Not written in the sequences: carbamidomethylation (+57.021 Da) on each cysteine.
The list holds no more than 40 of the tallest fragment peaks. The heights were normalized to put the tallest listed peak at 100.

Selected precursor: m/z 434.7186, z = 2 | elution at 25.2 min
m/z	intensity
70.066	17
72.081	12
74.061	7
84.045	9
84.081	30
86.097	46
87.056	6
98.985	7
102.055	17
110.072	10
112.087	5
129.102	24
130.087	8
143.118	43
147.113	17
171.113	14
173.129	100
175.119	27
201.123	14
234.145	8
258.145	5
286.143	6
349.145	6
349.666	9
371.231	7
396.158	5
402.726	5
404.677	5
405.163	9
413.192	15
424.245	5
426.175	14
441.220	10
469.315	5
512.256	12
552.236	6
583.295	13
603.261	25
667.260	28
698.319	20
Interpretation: GLDAAHER 99%
Mods: none | Calculated monoisotopic mass: 867.4199 Da | Precursor error: +3.2 ppm | Bond coverage: 5 of 7 | From protein: Synemin (SYNM, O15061) | Residues: 143-150 | Organism: Homo sapiens | Neutral mass: 867.423 Da
Fragment assignments:
y1+: 175.12
y3+: 441.22
y4+: 512.26
y5+: 583.30
y6+: 698.32
y6++: 349.67
b2+: 171.11
b3+: 286.14
a2+: 143.12
a3+: 258.15
immonium E-H2O: 84.05
immonium L/I: 86.10
immonium E: 102.06
immonium H: 110.07
immonium R-NH3: 112.09

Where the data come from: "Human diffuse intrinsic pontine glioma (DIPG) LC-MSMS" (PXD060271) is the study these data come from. organism=Homo sapiens. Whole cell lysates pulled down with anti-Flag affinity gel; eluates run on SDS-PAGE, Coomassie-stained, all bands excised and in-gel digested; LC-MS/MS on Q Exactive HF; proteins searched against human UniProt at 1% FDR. Protease: trypsin. Run on Q Exactive HF, fragmented with HCD.